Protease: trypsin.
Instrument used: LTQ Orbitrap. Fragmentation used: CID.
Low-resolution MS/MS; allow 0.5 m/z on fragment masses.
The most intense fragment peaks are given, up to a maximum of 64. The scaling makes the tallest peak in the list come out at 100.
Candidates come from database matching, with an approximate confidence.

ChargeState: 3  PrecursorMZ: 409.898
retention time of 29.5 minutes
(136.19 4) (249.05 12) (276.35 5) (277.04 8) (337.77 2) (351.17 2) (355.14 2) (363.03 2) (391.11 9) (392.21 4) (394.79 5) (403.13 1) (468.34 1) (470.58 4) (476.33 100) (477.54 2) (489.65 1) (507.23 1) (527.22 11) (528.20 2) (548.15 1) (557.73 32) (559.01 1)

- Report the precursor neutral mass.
  A neutral mass of 1226.672 Da follows from (m/z − 1.00728) × 3.

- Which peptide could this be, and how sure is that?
  LYYLRDLSGK
Probability correct: 99%

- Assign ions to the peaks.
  {"y8(2+)": 476.33, "y9(2+)": 557.73, "a2": 249.05, "b2": 277.04, "y7(2+)": 394.79, "immonium Y": 136.19}